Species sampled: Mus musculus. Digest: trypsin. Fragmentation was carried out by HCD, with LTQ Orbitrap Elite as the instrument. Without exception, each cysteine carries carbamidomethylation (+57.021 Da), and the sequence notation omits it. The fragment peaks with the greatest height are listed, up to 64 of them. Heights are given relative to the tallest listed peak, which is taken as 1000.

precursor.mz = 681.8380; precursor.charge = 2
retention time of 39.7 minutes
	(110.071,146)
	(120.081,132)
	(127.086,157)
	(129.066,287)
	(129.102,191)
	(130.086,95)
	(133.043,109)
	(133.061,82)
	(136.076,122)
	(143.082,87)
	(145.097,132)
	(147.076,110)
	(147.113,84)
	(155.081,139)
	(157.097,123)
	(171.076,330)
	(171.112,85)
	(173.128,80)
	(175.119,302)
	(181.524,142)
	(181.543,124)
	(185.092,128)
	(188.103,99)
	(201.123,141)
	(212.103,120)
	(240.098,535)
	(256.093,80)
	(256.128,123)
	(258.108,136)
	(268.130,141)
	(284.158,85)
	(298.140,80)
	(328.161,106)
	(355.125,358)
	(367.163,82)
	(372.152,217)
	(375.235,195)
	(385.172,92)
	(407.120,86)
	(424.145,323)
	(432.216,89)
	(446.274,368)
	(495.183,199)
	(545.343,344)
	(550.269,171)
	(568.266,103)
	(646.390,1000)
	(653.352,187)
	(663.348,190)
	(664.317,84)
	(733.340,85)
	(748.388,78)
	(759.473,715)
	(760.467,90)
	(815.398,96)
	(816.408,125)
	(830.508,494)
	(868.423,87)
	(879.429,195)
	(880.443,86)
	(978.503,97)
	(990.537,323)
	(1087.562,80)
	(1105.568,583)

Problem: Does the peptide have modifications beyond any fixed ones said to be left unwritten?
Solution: No modifications to list.

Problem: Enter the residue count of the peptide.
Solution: Residues: 12.

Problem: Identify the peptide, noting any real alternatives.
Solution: EQDCALTVASLR
Confidence: firm, 99%
Alternatives: n/a

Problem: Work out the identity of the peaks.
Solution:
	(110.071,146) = n/a
	(120.081,132) = n/a
	(127.086,157) = n/a
	(129.066,287) = n/a
	(129.102,191) = n/a
	(130.086,95) = n/a
	(133.043,109) = immonium C(cam)
	(133.061,82) = n/a
	(136.076,122) = n/a
	(143.082,87) = n/a
	(145.097,132) = n/a
	(147.076,110) = n/a
	(147.113,84) = n/a
	(155.081,139) = n/a
	(157.097,123) = n/a
	(171.076,330) = n/a
	(171.112,85) = int. VA
	(173.128,80) = int. TV-CO
	(175.119,302) = y1
	(181.524,142) = n/a
	(181.543,124) = n/a
	(185.092,128) = n/a
	(188.103,99) = n/a
	(201.123,141) = int. TV
	(212.103,120) = n/a
	(240.098,535) = b2-H2O
	(256.093,80) = n/a
	(256.128,123) = n/a
	(258.108,136) = b2
	(268.130,141) = n/a
	(284.158,85) = n/a
	(298.140,80) = n/a
	(328.161,106) = n/a
	(355.125,358) = b3-H2O
	(367.163,82) = n/a
	(372.152,217) = n/a
	(375.235,195) = y3
	(385.172,92) = n/a
	(407.120,86) = n/a
	(424.145,323) = n/a
	(432.216,89) = n/a
	(446.274,368) = y4
	(495.183,199) = n/a
	(545.343,344) = y5
	(550.269,171) = n/a
	(568.266,103) = n/a
	(646.390,1000) = y6
	(653.352,187) = n/a
	(663.348,190) = n/a
	(664.317,84) = n/a
	(733.340,85) = n/a
	(748.388,78) = n/a
	(759.473,715) = y7
	(760.467,90) = n/a
	(815.398,96) = n/a
	(816.408,125) = n/a
	(830.508,494) = y8
	(868.423,87) = n/a
	(879.429,195) = n/a
	(880.443,86) = n/a
	(978.503,97) = n/a
	(990.537,323) = y9
	(1087.562,80) = y10-H2O
	(1105.568,583) = y10

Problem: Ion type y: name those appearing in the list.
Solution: y1, y3, y4, y5, y6, y7, y8, y9 and y10.

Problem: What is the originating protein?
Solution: Deubiquitinase OTUD6B (Otud6b, Q8K2H2), residues 170 to 181.

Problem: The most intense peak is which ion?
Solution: The peak at m/z 646.390 comes from y6, that is, the last 6 residues (TVASLR), charge 1+.